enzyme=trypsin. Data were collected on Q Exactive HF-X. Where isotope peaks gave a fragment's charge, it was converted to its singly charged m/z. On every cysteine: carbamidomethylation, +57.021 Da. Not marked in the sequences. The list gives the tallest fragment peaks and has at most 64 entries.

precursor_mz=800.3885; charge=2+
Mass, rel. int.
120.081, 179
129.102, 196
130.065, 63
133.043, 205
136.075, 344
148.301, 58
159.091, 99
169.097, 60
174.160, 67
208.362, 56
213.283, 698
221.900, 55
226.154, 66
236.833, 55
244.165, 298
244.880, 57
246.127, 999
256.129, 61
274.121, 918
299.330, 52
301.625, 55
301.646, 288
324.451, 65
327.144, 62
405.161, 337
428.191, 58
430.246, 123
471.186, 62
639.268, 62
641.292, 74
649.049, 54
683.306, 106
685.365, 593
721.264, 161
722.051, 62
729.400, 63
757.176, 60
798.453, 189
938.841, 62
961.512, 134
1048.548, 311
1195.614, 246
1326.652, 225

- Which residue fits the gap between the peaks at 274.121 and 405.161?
  That is a gap of 131.040, so it matches methionine (M) (residue mass 131.040).

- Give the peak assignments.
  244.165 y2 +PK, 430.246 y3 +W, 685.365 y6 +PAS, 798.453 y7 +L, 961.512 y8 +Y, 1048.548 y9 +S, 1195.614 y10 +F, 1326.652 y11 +M, 274.121 b2 +CL, 405.161 b3 +M, 129.102 y1-H2O, 226.154 y2-H2O, 133.043 a1, 246.127 a2, 169.097 int(PA), 256.129 int(PAS), 120.081 Imm-F, 136.075 Imm-Y, 159.091 Imm-W

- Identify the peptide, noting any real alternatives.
  #1 CLMFSYLPASWPK (99%)

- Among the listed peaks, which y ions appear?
  y2, y3, y6, y7, y8, y9, y10 and y11.

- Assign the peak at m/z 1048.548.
  m/z 1048.548 is y9: the last 9 residues (SYLPASWPK), charge 1+.

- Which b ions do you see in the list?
  b2 and b3.

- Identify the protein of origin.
  Plasma kallikrein B1 isoform X1 (klkb1.L, A0A8J1M5A3), residues 57 to 69.